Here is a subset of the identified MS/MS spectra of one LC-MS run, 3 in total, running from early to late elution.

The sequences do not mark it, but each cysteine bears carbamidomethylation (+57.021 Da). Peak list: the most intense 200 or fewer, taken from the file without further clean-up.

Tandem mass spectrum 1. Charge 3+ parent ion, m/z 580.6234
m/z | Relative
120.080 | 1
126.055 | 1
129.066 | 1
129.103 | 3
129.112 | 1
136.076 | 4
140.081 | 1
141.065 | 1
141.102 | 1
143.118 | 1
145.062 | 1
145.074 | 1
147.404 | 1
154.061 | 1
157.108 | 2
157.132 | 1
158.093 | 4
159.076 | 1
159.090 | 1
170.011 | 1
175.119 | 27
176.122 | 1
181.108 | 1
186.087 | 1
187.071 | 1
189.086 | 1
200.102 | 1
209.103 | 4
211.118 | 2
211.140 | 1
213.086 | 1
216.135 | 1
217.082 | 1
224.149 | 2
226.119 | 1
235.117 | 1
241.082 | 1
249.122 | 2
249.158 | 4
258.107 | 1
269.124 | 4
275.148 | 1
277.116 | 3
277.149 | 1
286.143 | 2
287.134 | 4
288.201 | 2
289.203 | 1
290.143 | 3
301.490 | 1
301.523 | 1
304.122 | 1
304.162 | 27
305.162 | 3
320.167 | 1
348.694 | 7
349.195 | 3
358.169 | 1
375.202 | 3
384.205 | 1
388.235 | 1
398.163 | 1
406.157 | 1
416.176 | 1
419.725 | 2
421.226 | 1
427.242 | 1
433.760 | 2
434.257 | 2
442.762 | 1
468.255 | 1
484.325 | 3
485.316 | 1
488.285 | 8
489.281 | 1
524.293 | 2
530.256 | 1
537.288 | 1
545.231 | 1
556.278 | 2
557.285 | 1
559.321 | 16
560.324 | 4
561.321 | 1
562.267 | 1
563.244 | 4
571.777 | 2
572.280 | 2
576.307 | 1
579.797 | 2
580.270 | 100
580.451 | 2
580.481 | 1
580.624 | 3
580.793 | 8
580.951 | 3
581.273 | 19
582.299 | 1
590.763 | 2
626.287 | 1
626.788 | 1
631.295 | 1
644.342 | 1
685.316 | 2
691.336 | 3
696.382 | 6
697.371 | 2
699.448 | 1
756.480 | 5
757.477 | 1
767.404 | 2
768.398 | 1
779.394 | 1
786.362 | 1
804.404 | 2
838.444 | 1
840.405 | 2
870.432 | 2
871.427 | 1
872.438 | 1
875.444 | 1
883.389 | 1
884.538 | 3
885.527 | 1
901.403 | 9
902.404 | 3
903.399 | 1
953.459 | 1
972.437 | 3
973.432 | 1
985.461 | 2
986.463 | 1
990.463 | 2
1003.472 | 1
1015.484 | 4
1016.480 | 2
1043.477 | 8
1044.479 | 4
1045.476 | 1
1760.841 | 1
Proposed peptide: ARAQEETDAAHALAER selected as M+1
Confidence in the match: 99%
Formula: C70H115N25O27
Neutral mass: 1738.848 Da (M+1 peak)
Ions assigned:
- 175.119: y1
- 304.162: y2
- 375.202: y3
- 488.285: y4
- 559.321: y5
- 696.382: y6
- 348.694: y6++
- 767.404: y7
- 384.205: y7++
- 838.444: y8
- 419.725: y8++
- 427.242: b4
- 556.278: b5
- 685.316: b6
- 786.362: b7
- 901.403: b8
- 972.437: b9
- 1043.477: b10
- 590.763: b11++
- 626.287: b12++
- 157.108: y1-H2O
- 158.093: y1-NH3
- 287.134: y2-NH3
- 358.169: y3-NH3
- 211.118: b2-NH3
- 883.389: b8-H2O
- 1015.484: a10
- 159.076: internal DA-CO
- 181.108: internal AH-CO
- 187.071: internal DA
- 189.086: internal TD-CO
- 200.102: internal AQ
- 209.103: internal AH
- 217.082: internal TD
- 258.107: internal QE
- 129.112: Imm-R
- 176.122: y1 iso1
- 349.195: y6++ iso1
- 557.285: b5 iso1
- 560.324: y5 iso1
- 626.788: b12++ iso1
- 902.404: b8 iso1
- 903.399: b8 iso2
- 1016.480: a10 iso1
- 1044.479: b10 iso1
- 1045.476: b10 iso2

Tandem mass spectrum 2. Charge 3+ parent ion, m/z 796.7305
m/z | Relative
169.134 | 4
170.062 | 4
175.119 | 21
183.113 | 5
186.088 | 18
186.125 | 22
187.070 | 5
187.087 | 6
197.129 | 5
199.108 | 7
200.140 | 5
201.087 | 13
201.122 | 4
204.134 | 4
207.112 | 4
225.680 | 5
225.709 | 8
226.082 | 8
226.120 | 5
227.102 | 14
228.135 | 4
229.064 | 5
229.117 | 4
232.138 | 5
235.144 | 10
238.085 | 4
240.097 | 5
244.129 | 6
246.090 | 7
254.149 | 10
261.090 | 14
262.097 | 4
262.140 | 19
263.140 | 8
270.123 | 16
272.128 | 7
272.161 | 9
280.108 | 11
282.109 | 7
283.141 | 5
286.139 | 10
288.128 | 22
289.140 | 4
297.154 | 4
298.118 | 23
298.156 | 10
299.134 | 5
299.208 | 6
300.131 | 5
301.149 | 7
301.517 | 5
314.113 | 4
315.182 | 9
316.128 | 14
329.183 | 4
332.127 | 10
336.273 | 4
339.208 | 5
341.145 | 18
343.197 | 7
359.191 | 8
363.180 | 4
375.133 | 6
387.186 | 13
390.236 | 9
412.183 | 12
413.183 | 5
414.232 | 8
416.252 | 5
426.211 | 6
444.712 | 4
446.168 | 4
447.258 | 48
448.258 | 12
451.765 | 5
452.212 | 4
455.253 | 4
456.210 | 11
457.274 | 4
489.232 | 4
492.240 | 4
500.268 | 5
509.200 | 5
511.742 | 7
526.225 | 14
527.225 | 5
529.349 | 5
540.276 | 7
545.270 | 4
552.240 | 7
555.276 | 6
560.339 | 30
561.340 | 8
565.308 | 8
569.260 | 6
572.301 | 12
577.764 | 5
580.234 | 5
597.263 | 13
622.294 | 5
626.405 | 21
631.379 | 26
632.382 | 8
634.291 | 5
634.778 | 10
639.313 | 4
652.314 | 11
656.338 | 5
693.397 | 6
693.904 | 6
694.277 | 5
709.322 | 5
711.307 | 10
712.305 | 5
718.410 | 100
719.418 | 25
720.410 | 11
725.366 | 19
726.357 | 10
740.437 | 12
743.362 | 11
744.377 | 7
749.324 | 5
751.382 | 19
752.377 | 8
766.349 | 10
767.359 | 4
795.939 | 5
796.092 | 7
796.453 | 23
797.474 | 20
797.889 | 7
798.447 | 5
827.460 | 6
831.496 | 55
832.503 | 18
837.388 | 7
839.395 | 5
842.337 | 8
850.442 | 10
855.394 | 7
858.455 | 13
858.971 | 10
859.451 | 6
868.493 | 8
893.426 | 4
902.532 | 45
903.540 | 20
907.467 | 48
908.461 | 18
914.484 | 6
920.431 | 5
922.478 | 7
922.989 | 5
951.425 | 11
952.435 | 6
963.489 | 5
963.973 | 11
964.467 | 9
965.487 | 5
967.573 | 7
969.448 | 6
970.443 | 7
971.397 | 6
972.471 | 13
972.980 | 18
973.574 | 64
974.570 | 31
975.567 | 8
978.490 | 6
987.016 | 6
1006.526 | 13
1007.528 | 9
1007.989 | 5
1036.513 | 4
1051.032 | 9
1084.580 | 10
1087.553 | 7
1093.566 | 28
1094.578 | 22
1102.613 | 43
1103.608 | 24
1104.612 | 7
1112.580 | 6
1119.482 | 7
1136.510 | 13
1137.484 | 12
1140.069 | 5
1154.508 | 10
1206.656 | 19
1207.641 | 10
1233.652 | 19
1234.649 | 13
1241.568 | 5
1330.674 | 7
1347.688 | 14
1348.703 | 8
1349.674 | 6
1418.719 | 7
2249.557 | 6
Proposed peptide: EWKPENANANMEAAISALGKDK selected as M+1
Confidence in the match: 99%
Formula: C102H163N29O35S
From protein: Substrate-binding domain-containing protein (OGH68_29060, A0ABY6IDM4)
Neutral mass: 2387.170 Da (M+1 peak)
Ions assigned:
- 262.140: y2
- 390.236: y3
- 447.258: y4
- 560.339: y5
- 631.379: y6
- 718.410: y7
- 831.496: y8
- 416.252: y8++
- 902.532: y9
- 451.765: y9++
- 973.574: y10
- 1102.613: y11
- 1233.652: y12
- 1347.688: y13
- 1418.719: y14
- 972.471: y19++
- 1036.513: y20++
- 316.128: b2
- 855.394: b7
- 969.448: b8
- 1154.508: b10
- 577.764: b10++
- 244.129: y2-H2O
- 272.161: y5-NH3++
- 1330.674: y13-NH3
- 963.489: y19-H2O++
- 963.973: y19-NH3++
- 298.118: b2-H2O
- 426.211: b3-H2O
- 652.314: b5-H2O
- 766.349: b6-H2O
- 837.388: b7-H2O
- 951.425: b8-H2O
- 511.742: b9-H2O++
- 1136.510: b10-H2O
- 1137.484: b10-NH3
- 569.260: b10-NH3++
- 634.291: b11-H2O++
- 634.778: b11-NH3++
- 183.113: internal IS-H2O
- 186.088: internal NA
- 186.125: internal GK
- 199.108: internal PE-CO
- 201.087: internal EA
- 201.122: internal IS
- 227.102: internal PE
- 246.090: internal NM
- 261.090: internal ME
- 299.208: internal LGK
- 300.131: internal NAN
- 301.149: internal GKD
- 315.182: internal WK
- 329.183: internal SALG
- 332.127: internal MEA
- 341.145: internal PEN
- 343.197: internal AAIS
- 375.133: internal NME
- 412.183: internal PENA
- 414.232: internal LGKD
- 446.168: internal ANME
- 526.225: internal PENAN
- 597.263: internal PENANA
- 413.183: internal PENA iso1
- 448.258: y4 iso1
- 527.225: internal PENAN iso1
- 561.340: y5 iso1
- 632.382: y6 iso1
- 719.418: y7 iso1
- 767.359: b6-H2O iso1
- 832.503: y8 iso1
- 903.540: y9 iso1
- 952.435: b8-H2O iso1
- 964.467: y19-NH3++ iso1
- 972.980: y19++ iso1
- 974.570: y10 iso1
- 975.567: y10 iso2
- 1103.608: y11 iso1
- 1104.612: y11 iso2
- 1234.649: y12 iso1
- 1348.703: y13 iso1

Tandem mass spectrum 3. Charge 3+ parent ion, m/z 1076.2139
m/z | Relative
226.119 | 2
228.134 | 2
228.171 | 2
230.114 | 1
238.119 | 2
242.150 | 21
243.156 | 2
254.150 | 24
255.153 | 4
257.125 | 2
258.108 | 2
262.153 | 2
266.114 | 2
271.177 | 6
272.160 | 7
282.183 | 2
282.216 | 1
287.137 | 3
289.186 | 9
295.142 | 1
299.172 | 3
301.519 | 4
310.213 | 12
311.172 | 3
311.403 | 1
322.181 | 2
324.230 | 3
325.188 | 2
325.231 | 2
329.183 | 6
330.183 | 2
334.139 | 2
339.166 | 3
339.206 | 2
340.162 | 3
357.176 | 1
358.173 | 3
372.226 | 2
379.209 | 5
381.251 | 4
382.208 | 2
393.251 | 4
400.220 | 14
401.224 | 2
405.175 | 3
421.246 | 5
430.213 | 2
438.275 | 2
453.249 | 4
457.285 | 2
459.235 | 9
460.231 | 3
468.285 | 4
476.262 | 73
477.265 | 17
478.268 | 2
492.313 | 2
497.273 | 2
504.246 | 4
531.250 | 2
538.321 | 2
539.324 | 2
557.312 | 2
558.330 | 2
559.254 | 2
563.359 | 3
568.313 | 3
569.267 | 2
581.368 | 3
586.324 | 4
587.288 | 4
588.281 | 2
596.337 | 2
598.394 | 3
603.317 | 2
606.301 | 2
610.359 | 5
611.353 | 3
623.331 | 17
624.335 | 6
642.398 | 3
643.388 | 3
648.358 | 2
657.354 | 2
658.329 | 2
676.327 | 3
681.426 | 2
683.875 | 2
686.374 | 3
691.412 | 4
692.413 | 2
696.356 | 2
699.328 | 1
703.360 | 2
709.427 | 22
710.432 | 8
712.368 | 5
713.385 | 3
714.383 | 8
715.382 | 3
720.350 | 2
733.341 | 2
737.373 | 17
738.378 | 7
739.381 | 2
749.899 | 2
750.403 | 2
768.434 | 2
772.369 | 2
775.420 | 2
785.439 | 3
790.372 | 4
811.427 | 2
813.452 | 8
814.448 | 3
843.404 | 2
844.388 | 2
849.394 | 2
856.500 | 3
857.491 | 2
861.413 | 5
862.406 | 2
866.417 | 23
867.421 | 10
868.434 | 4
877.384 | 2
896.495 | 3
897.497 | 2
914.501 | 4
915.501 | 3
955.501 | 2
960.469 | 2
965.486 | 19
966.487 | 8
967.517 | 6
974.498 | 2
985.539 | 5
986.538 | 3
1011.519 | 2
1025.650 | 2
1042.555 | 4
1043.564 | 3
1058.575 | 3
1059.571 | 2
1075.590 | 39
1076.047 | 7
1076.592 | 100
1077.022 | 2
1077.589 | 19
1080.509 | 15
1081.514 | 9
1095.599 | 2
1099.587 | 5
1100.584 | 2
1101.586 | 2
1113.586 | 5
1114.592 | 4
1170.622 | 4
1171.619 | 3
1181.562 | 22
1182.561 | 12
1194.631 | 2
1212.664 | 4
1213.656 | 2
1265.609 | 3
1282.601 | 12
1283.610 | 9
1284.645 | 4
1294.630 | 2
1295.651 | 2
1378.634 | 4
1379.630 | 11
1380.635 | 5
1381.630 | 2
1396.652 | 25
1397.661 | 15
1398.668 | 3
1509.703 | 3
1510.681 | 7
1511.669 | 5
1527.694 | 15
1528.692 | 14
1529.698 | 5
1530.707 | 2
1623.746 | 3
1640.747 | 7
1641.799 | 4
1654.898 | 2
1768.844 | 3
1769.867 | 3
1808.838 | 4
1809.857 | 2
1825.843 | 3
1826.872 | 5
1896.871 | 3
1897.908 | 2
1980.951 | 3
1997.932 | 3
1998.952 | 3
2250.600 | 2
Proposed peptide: ASLQPLVFEGAVTAGGALM(+15.99)NTTDVENFPGFR selected as M+1
Confidence in the match: 90%
Formula: C143H221N37O46S
From protein: Thioredoxin reductase (trxB, A0ABY6I8M1)
Neutral mass: 3225.620 Da (M+1 peak)
Ions assigned:
- 379.209: y3
- 476.262: y4
- 623.331: y5
- 737.373: y6
- 866.417: y7
- 965.486: y8
- 1080.509: y9
- 1181.562: y10
- 1282.601: y11
- 1396.652: y12
- 272.160: b3
- 400.220: b4
- 497.273: b5
- 610.359: b6
- 709.427: b7
- 856.500: b8
- 985.539: b9
- 1042.555: b10
- 1113.586: b11
- 1212.664: b12
- 459.235: y4-NH3
- 606.301: y5-NH3
- 720.350: y6-NH3
- 849.394: y7-NH3
- 1378.634: y12-H2O
- 1379.630: y12-NH3
- 254.150: b3-H2O
- 382.208: b4-H2O
- 691.412: b7-H2O
- 967.517: b9-H2O
- 372.226: a4
- 681.426: a7
- 226.119: internal QP
- 228.134: internal GAV
- 230.114: internal TAG
- 242.150: internal LQ
- 257.125: internal AGGA
- 258.108: internal EGA
- 287.137: internal TAGG
- 299.172: internal GGAL
- 310.213: internal PLV
- 311.172: internal SLQ-H2O
- 329.183: internal SLQ
- 334.139: internal FEG
- 339.206: internal LQP
- 357.176: internal EGAV
- 405.175: internal FEGA
- 457.285: internal PLVF
- 586.324: internal PLVFE
- 243.156: internal LQ iso1
- 255.153: b3-H2O iso1
- 330.183: internal SLQ iso1
- 401.224: b4 iso1
- 477.265: y4 iso1
- 478.268: y4 iso2
- 624.335: y5 iso1
- 692.413: b7-H2O iso1
- 710.432: b7 iso1
- 738.378: y6 iso1
- 739.381: y6 iso2
- 867.421: y7 iso1
- 966.487: y8 iso1
- 986.538: b9 iso1
- 1043.564: b10 iso1
- 1081.514: y9 iso1
- 1114.592: b11 iso1
- 1182.561: y10 iso1
- 1283.610: y11 iso1
- 1380.635: y12-NH3 iso1
- 1381.630: y12-NH3 iso2
- 1397.661: y12 iso1
- 1398.668: y12 iso2

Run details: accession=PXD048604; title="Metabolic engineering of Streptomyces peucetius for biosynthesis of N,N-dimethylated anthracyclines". This one is from Streptomyces peucetius subsp. caesius. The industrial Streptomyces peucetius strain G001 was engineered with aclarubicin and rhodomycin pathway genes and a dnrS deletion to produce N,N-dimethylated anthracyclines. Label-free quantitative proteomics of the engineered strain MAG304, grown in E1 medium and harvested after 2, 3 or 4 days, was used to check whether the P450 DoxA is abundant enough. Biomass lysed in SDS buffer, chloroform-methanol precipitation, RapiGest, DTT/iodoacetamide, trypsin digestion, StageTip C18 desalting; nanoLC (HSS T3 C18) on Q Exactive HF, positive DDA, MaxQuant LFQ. Protease for the digest: trypsin. Precursors were fragmented using HCD; instrument: Q Exactive HF.